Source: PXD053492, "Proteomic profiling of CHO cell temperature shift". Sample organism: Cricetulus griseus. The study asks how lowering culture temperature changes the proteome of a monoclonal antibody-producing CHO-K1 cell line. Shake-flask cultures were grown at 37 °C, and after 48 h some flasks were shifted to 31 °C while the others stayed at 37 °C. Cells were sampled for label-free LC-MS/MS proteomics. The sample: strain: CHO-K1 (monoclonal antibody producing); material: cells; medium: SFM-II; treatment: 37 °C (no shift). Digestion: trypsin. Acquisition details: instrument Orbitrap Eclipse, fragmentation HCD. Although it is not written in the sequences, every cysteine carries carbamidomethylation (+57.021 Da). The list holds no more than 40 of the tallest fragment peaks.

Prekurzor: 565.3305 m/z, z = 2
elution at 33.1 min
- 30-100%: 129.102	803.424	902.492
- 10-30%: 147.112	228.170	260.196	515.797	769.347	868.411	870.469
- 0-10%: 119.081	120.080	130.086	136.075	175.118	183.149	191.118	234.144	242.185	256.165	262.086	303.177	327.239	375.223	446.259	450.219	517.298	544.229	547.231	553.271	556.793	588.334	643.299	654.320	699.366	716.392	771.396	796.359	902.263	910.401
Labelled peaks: 147.11 -> y1 +K; 260.20 -> y2 +L; 375.22 -> y3 +D; 446.26 -> y4 +A; 517.30 -> y5 +A; 588.33 -> y6 +A; 716.39 -> y7 +Q; 803.42 -> y8 +S; 902.49 -> y9 +V; 515.80 -> y10^2 +K; 228.17 -> b2 +VK; 327.24 -> b3 +V; 870.47 -> b9; 129.10 -> y1-18; 130.09 -> y1-17; 242.19 -> y2-18; 699.37 -> y7-17
Best candidate: VKVSQAAADLK (0.99)
PTMs: none
Chemical formula: C49H88N14O16
Monoisotopic mass: 1128.6503 Da
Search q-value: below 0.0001
Order taken from the database: none